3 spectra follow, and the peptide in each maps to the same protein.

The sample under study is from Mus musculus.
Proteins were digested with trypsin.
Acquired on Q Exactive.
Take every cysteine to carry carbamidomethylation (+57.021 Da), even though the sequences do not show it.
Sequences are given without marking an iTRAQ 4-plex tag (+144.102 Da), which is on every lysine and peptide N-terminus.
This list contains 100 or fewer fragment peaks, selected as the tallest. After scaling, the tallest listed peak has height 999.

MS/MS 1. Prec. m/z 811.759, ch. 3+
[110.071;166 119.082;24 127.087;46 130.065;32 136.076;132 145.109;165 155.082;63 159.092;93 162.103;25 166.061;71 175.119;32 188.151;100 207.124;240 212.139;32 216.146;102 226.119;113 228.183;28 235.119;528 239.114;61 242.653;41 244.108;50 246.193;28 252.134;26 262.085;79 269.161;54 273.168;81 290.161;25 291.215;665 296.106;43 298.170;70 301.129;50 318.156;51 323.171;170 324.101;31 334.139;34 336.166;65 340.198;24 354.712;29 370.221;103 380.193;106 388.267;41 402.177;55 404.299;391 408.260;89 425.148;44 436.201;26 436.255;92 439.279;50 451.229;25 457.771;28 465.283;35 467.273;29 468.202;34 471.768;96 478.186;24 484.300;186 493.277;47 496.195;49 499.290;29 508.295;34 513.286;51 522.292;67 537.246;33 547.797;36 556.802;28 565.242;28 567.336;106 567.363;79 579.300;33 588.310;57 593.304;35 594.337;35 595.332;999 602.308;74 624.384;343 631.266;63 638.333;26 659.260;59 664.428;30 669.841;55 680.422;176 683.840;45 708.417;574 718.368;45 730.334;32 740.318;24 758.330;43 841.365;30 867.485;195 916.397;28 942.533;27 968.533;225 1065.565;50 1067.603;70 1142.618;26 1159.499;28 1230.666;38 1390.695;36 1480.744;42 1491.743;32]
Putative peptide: AGPPQIPHTCYVTGWGYIK (confidence 0.99)
Matched peaks: 110.071 is H immonium; 127.087 is int. GP-CO; 136.076 is Y immonium; 145.109 is intact tag; 155.082 is int. GP; 159.092 is W immonium; 188.151 is a1; 207.124 is int. PH-CO; 216.146 is b1; 226.119 is int. PQ; 235.119 is int. PH; 239.114 is int. HT; 244.108 is int. GW; 252.134 is int. GPP; 262.085 is int. TC; 273.168 is b2; 291.215 is y1; 296.106 is int. CY-CO; 301.129 is int. GWG; 318.156 is int. PHT-H2O; 323.171 is int. PPQ; 324.101 is int. CY; 336.166 is int. PHT; 370.221 is b3; 380.193 is int. GPPQ; 402.177 is int. TGWG; 404.299 is y2; 425.148 is int. TCY; 436.255 is int. PPQI; 439.279 is a4; 467.273 is b4; 471.768 is b8++; 496.195 is int. PHTC; 513.286 is b9-H2O++; 522.292 is b9++; 567.336 is a5; 567.363 is y3; 593.304 is b10-H2O++; 595.332 is b5; 602.308 is b10++; 624.384 is y4; 659.260 is int. PHTCY; 680.422 is a6; 683.840 is b11++; 708.417 is b6; 758.330 is int. PHTCYV; 867.485 is y6; 942.533 is b8; 968.533 is y7; 1067.603 is y8; 1230.666 is y9; 1390.695 is y10; 1491.743 is y11

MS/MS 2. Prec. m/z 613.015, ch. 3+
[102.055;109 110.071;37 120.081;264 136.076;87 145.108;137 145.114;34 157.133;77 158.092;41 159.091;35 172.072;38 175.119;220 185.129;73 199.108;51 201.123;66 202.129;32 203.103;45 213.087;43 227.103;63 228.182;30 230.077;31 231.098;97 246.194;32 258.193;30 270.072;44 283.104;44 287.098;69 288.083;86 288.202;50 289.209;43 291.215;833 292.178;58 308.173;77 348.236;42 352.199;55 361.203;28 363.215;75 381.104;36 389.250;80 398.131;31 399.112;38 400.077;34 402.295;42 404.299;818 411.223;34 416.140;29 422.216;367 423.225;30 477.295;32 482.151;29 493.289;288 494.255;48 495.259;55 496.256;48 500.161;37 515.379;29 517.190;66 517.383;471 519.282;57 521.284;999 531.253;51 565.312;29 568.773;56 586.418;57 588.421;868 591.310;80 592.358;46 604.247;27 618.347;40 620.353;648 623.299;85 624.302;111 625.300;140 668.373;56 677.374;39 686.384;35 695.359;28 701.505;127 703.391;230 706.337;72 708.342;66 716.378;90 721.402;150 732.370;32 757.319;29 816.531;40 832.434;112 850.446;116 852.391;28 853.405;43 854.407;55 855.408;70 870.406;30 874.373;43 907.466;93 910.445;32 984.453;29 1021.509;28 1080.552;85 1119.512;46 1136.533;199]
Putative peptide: YNVVTEGNDIALLK (confidence 0.99)
Matched peaks: 102.055 is E immonium; 136.076 is Y immonium; 145.108 is intact tag; 157.133 is int. IA-CO; 172.072 is int. GN; 185.129 is int. IA; 201.123 is int. VT; 203.103 is int. TE-CO; 213.087 is int. TE-H2O; 230.077 is int. ND; 231.098 is int. TE; 287.098 is int. GND; 291.215 is y1; 308.173 is b1; 404.299 is y2; 416.140 is int. EGND; 422.216 is b2; 493.289 is a3; 517.383 is y3; 521.284 is b3; 588.421 is y4; 592.358 is a4; 620.353 is b4; 701.505 is y5; 703.391 is b5-H2O; 721.402 is b5; 816.531 is y6; 832.434 is b6-H2O; 850.446 is b6; 907.466 is b7; 1021.509 is b8; 1119.512 is b9-NH3; 1136.533 is b9

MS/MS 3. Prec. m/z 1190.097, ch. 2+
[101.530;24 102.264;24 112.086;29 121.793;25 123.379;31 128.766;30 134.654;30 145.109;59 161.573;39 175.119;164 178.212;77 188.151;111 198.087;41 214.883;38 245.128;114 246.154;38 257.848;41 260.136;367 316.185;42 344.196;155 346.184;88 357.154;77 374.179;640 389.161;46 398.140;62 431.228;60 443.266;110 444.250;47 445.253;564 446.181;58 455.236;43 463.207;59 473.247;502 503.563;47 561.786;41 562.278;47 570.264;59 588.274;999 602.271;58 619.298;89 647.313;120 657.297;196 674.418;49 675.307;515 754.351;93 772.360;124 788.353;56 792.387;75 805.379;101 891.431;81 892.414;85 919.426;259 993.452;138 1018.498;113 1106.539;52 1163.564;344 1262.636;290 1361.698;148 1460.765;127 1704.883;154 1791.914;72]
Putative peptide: DNVDSPFVVVGITSWGVGCAR (confidence 0.99)
Matched peaks: 112.086 is R-NH3 immonium; 145.109 is intact tag; 175.119 is y1; 245.128 is int. PF; 246.154 is y2; 260.136 is b1; 344.196 is int. PFV; 346.184 is a2; 357.154 is b2-NH3; 374.179 is b2; 389.161 is y3-NH3; 431.228 is int. SPFV; 443.266 is int. PFVV; 445.253 is a3; 446.181 is y4-NH3; 455.236 is b3-H2O; 463.207 is y4; 473.247 is b3; 562.278 is y5; 570.264 is b4-H2O; 588.274 is b4; 602.271 is y6-NH3; 619.298 is y6; 647.313 is a5; 657.297 is b5-H2O; 675.307 is b5; 754.351 is b6-H2O; 772.360 is b6; 788.353 is y7-NH3; 805.379 is y7; 891.431 is a7; 892.414 is y8; 919.426 is b7; 993.452 is y9; 1018.498 is b8; 1106.539 is y10; 1163.564 is y11; 1262.636 is y12; 1361.698 is y13; 1460.765 is y14; 1704.883 is y16; 1791.914 is y17

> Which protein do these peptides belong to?
Acrosin (Acr, P23578).

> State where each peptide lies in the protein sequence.
YNVVTEGNDIALLK (135-148), AGPPQIPHTCYVTGWGYIK (169-187), DNVDSPFVVVGITSWGVGCAR (249-269).

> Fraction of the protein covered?
12% (54 of 436 residues).